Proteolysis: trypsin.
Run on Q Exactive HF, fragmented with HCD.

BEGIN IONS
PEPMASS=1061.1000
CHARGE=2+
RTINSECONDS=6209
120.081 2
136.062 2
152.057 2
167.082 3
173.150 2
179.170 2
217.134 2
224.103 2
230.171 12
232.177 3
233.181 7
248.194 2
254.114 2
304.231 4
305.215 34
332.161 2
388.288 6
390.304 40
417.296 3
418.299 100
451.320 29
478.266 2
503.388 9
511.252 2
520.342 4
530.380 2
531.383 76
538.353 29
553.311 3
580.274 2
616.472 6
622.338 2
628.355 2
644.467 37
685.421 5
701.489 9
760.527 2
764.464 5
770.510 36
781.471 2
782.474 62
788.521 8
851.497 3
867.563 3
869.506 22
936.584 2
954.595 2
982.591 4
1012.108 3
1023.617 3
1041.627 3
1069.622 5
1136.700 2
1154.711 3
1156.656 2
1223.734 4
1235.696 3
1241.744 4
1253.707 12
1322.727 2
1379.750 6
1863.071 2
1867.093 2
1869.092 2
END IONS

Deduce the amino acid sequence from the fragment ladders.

At charge 2+, a precursor m/z of 1061.1000 gives a neutral mass of 2120.185 Da.

The y-ion series, read from the C-terminus, with a start of 19.018 (water plus a proton):
y1 451.320: +432.302 = K(+304.21)
y2 538.353: +87.033 = S
y3 685.421: +147.068 = F
y4 782.474: +97.053 = P
y5 869.506: +87.032 = S
y6 982.591: +113.085 = L/I
y7 1069.622: +87.031 = S
y8 1156.656: +87.034 = S
y9 1253.707: +97.051 = P
What remains between the final y ion and the whole peptide (MH+)? 867.49 = a gap that this step does not resolve

b series, reading in from the N-terminus, initial value a proton (1.007):
b1 418.299: +417.292 = L/I with the terminal +304.21
b2 531.383: +113.084 = L/I
b3 644.467: +113.084 = L/I
b4 701.489: +57.022 = G

From b 701.489, y 1253.707 and the neutral mass: 167.00 = S(+79.97)

The match is the peptide [TMTpro]-LLLGS[Phospho]PSSLSPFSK[TMTpro]. Its calculated mass is 2120.178 Da. These steps cannot tell L from I.

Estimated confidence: high
Matched peaks:
451.320  y1
538.353  y2
685.421  y3
782.474  y4
869.506  y5
982.591  y6
1069.622  y7
1156.656  y8
1253.707  y9
418.299  b1
531.383  b2
644.467  b3
701.489  b4
520.342  y2-H2O
764.464  y4-H2O
851.497  y5-H2O
1235.696  y9-H2O
1322.727  y10-H3PO4
1379.750  y11-H3PO4
770.510  b5-H3PO4
867.563  b6-H3PO4
954.595  b7-H3PO4
1041.627  b8-H3PO4
1154.711  b9-H3PO4
1241.744  b10-H3PO4
390.304  a1
503.388  a2
616.472  a3
1012.108  precursor-H3PO4 2+
332.161  internal SPF
120.081  F immonium
305.215  tag ion